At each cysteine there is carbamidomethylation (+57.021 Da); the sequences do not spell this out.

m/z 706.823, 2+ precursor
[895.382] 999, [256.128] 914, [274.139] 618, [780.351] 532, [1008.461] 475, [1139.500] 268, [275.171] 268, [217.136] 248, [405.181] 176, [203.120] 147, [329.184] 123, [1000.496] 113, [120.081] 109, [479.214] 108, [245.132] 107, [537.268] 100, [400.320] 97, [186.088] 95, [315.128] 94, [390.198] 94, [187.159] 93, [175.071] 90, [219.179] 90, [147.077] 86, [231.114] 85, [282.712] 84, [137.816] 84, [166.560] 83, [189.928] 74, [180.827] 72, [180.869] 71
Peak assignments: y3+ +GAK at 275.171; y4+ +D at 390.198; y5+ +F at 537.268; y8+ +GGE at 780.351; y9+ +D at 895.382; y10+ +I at 1008.461; y11+ +M at 1139.500; b2+ +SS at 175.071; b3+ +V at 274.139; b4+ +M at 405.181; b3-H2O+ at 256.128; a2+ at 147.077; int VM-CO at 203.120; int MI-CO at 217.136; int VM at 231.114; int MI at 245.132; Imm-F at 120.081
Top candidate: SSVMIDGGEFDGAK
Match probability: 0.99
PTMs: none | Molecular formula: C59H93N15O23S | Intensity explained: 81% | Cleavages seen: 8 of 13 | Residues the ladder does not order: G7-E9, G12-K14

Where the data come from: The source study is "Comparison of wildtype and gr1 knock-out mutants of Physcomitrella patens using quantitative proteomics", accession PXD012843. Sample from Physcomitrium patens. The sample: material: protonema; treatment: low light; mixed genotypes: wild type background (plastid roGFP2 sensor line) and gr1 knockout. Digestion: trypsin. Instrument used: Q Exactive. Fragmentation used: HCD.